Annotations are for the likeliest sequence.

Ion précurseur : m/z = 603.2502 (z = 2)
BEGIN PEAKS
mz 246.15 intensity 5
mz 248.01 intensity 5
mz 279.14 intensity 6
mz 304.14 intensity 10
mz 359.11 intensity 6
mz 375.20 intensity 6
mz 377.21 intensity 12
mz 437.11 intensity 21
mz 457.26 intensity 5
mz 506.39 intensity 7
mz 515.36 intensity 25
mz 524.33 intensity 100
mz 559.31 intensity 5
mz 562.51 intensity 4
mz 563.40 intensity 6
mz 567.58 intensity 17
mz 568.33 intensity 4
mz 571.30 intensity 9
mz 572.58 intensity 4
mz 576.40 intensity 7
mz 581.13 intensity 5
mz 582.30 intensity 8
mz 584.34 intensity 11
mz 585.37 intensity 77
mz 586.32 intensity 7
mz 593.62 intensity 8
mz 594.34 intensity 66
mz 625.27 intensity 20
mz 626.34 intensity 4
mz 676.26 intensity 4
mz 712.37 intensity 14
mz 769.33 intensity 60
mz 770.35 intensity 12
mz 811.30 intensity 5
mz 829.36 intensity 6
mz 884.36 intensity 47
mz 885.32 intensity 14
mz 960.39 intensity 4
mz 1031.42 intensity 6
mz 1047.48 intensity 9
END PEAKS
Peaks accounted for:
246.15: y2
377.21: y3
524.33: y4
625.27: y5
712.37: y6
769.33: y7
884.36: y8
1047.48: y9
567.58: y10++
437.11: b4
581.13: b6
829.36: b8
960.39: b9
1031.42: b10
506.39: y4-H2O
515.36: y9-H2O++
304.14: b3-H2O
811.30: b8-H2O
594.34: parent-H2O++
626.34: y5 M+1
770.35: y7 M+1
885.32: y8 M+1
Putative peptide: ASYDGSTM[+15.9949]MAR - 98%
Intensity explained: 72%; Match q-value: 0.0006; From protein: Dipeptidase (SAMN02745229_02002, A0A1M5Z768); Residues: 12-22

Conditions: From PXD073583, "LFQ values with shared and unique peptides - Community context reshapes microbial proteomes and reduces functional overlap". The protein sample was treated with trypsin for digestion. Precursor fragmentation: CID. Fragments were measured at unit resolution, so match them within 0.5 m/z.